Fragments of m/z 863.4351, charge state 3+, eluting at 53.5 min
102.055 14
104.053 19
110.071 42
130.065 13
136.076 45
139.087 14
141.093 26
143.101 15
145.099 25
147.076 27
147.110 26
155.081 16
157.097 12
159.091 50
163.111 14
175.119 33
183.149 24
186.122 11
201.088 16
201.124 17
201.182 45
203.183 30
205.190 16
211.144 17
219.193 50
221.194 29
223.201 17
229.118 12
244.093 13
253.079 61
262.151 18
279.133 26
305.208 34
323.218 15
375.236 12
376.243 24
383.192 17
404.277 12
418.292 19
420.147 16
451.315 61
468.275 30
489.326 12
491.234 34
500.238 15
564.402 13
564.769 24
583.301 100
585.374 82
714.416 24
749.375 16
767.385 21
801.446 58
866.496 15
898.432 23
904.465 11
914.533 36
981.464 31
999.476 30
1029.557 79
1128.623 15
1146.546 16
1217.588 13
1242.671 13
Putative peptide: (itraq8)-YDPSMTFAENVDLSEPILSR
Probability correct: 0.99
PTMs: an iTRAQ 8-plex tag on the N-terminus | Precursor mass error: +2.0 ppm | Bond coverage: 17 of 19 | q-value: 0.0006 | Organism: Penaeus vannamei | Precursor neutral mass: 2587.283 Da | Stretches of unproven order: P3-S4, P16-I17
Fragment annotation: 102.06 -> immonium E; 104.05 -> immonium M; 136.08 -> immonium Y; 175.12 -> y1; 183.15 -> int(PI-CO); 201.09 -> int(AE); 201.12 -> int(LS); 211.14 -> int(PI); 229.12 -> int(DL); 244.09 -> int(EN); 262.15 -> y2; 375.24 -> y3; 468.28 -> b1; 583.30 -> b2; 585.37 -> y5; 714.42 -> y6; 749.38 -> b4-H2O; 767.39 -> b4; 801.45 -> y7; 898.43 -> b5; 914.53 -> y8; 981.46 -> b6-H2O; 999.48 -> b6; 1029.56 -> y9; 1128.62 -> y10; 1146.55 -> b7; 1217.59 -> b8; 1242.67 -> y11

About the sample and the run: This one is from Penaeus vannamei. Sample conditions: material: hepatopancreas; treatment: white spot syndrome virus infection; time: 12 h post infection. Enzyme used for proteolysis: trypsin. Spectrometer: Q Exactive HF.